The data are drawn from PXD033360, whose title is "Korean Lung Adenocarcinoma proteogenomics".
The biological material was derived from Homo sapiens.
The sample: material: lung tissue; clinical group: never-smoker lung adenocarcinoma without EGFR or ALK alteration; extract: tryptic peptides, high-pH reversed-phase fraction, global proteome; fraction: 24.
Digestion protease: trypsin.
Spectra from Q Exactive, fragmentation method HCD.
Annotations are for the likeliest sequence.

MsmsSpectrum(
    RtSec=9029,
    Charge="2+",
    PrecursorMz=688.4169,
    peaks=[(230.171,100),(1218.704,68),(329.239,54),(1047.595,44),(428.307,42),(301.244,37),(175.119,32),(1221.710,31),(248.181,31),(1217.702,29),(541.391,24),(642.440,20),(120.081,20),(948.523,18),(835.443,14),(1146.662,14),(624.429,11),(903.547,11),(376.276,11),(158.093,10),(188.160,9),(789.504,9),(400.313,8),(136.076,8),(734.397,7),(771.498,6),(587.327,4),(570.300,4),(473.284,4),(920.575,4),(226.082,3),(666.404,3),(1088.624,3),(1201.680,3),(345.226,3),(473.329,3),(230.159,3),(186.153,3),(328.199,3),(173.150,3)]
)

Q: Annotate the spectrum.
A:
Imm-F: 120.081
y1-NH3: 158.093
y1: 175.119
intact tag: 230.171
a1: 301.244
y3-NH3: 328.199
b1: 329.239
y3: 345.226
a2: 400.313
b2: 428.307
y4: 473.284
b3: 541.391
y5-NH3: 570.300
y5: 587.327
b4-H2O: 624.429
b4: 642.440
y6: 734.397
b5-H2O: 771.498
b5: 789.504
y7: 835.443
b6: 903.547
y8: 948.523
y9: 1047.595
b8: 1088.624

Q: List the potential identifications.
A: {"(+229.16)-VVITFNQGLR": "99%"}

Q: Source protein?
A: Acetyl-coenzyme A synthetase 2-like, mitochondrial (ACSS1, Q9NUB1), residues 215 to 224.